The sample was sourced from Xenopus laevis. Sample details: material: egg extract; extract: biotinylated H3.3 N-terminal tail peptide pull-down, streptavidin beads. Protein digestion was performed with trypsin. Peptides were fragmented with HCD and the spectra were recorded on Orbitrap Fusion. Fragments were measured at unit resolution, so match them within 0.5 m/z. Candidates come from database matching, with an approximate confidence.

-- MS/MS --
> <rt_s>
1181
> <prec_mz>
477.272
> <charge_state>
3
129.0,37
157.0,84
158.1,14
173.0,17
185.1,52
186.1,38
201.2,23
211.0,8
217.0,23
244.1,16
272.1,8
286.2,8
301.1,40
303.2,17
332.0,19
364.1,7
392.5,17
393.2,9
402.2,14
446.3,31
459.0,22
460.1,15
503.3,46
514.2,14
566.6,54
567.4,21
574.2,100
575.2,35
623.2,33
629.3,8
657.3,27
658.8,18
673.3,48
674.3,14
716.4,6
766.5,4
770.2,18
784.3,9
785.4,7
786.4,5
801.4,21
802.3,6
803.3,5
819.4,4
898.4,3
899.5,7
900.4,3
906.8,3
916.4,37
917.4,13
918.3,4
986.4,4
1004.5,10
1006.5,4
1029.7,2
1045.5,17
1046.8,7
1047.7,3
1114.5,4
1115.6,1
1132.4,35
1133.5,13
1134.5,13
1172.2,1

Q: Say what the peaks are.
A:
129.0 → y1-H2O
157.0 → a2
185.1 → b2
303.2 → y2
402.2 → y3
459.0 → y8(2+)
503.3 → y4
514.2 → b5
566.6 → y10(2+)
574.2 → y5
575.2 → y5+i
623.2 → y11(2+)
629.3 → b6
658.8 → y12(2+)
673.3 → y6
674.3 → y6+i
801.4 → y7
802.3 → y7+i
898.4 → y8-H2O
916.4 → y8
917.4 → y8+i
1045.5 → y9
1114.5 → y10-H2O
1115.6 → y10-H2O+i
1132.4 → y10
1133.5 → y10+i

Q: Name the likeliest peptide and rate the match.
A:
- LAISEDQVATVRK 99%

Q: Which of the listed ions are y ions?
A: y2, y3, y4, y5, y6, y7, y8, y9, y10, y11 and y12.

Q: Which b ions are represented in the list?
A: b2, b5 and b6.

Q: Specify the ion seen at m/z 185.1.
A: That peak, m/z 185.1, is b2: the first 2 residues (LA), charge 1+.

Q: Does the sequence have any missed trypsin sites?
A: Cleavage was missed after R12, for a total of 1.